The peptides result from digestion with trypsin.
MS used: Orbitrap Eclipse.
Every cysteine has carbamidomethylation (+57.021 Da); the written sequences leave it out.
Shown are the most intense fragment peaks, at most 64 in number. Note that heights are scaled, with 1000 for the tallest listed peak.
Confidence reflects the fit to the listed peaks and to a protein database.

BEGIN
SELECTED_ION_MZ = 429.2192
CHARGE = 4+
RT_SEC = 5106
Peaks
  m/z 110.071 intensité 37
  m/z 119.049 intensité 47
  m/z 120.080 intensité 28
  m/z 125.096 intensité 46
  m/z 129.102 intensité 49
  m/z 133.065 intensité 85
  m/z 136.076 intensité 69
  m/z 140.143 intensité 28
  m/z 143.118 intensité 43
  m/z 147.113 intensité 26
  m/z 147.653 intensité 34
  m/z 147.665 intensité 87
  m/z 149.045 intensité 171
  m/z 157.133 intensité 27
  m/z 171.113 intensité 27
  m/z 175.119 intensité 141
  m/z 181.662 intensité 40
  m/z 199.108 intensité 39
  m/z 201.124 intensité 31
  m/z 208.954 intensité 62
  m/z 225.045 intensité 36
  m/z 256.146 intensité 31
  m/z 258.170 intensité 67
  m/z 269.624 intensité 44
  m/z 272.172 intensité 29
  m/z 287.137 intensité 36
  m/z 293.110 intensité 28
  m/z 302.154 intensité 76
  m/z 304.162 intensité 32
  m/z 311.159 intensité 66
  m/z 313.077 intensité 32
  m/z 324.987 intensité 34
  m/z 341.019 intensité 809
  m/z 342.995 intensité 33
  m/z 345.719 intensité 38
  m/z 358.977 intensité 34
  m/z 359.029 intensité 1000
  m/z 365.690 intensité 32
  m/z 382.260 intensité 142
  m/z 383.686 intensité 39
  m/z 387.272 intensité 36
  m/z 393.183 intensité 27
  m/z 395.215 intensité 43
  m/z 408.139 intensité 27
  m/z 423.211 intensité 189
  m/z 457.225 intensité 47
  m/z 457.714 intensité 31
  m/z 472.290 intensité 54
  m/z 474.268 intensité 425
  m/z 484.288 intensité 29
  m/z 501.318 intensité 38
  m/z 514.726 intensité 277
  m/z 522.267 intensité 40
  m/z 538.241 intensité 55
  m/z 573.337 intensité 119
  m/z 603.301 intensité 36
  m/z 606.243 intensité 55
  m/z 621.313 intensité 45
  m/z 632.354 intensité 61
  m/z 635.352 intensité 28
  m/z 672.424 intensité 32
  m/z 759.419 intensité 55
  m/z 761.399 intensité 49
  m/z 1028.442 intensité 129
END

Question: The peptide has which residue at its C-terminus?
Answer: Arginine, written R.

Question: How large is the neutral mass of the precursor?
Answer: Applying (m/z − 1.00728) × 4 yields 1712.848 Da.

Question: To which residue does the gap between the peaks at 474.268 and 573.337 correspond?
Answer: The interval measures 99.069 and matches valine (V), residue mass 99.068.

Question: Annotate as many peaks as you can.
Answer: 110.071 is imm H; 136.076 is imm Y; 175.119 is y_1; 287.137 is y_2-NH3; 302.154 is b_5-H2O 2+; 304.162 is y_2; 311.159 is b_5 2+; 383.686 is b_6-H2O 2+; 395.215 is a_3; 408.139 is YED internal; 423.211 is b_3; 474.268 is y_4; 514.726 is b_8 2+; 573.337 is y_5; 603.301 is b_5-H2O; 606.243 is PTYED internal; 621.313 is b_5; 1028.442 is b_8

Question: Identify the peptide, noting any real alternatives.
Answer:
  REHPTYEDIVGLER (prob. 99%)